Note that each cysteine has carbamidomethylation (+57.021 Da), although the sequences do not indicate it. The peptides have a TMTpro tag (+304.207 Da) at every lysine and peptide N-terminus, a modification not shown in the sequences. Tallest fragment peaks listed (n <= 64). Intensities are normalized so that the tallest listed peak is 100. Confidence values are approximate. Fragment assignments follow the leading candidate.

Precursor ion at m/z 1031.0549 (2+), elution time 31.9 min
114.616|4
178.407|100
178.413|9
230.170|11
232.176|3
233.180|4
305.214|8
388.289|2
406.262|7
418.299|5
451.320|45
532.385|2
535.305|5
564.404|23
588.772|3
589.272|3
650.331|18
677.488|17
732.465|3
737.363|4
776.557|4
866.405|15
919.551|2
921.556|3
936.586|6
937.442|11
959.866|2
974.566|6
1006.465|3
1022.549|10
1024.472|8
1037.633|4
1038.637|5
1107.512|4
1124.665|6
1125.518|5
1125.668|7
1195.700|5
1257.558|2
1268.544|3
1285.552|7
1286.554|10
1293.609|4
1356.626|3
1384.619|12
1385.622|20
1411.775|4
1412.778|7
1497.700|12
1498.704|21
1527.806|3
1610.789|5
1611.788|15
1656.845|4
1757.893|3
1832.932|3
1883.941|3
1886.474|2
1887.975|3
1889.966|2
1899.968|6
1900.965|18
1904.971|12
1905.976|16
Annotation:
305.21 whole tag
406.26 b1
451.32 y1
535.31 b2
564.40 y2
650.33 b3
677.49 y3
737.36 b4
776.56 y4
866.41 b5
919.55 y5-NH3
936.59 y5
937.44 b6
1006.47 b7-H2O
1022.55 precursor-NH3++
1024.47 b7
1037.63 y6
1038.64 y6 M+1
1107.51 b8-H2O
1124.67 y7
1125.52 b8
1125.67 y7 M+1
1195.70 y8
1257.56 a9
1285.55 b9
1286.55 b9 M+1
1356.63 a10
1384.62 b10
1411.78 y10
1497.70 b11
1498.70 b11 M+1
1610.79 b12
Peptide call: TEDSEASTCVIIK [near certain, 99%]
Matched intensity: 51%
Cleavages seen: 12 of 12
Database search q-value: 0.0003
Protein: Prolyl endopeptidase-like (PREPL, Q4J6C6)
Location: 176-188
Species: Homo sapiens
Order not shown by the fragments: none

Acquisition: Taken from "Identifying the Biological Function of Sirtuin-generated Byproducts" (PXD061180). Sample from Homo sapiens. Conditions of this sample: strain: HCT116; material: cell lysate; extract: soluble fraction after 48-58 °C heat gradient; multiplexed treatments: water control, O-acetyl-ADP-ribose, ADP-ribose, nicotinamide, NAD, AMP (1 mM each). The digesting enzyme was trypsin. Instrument = Orbitrap Fusion Lumos; fragmentation = HCD.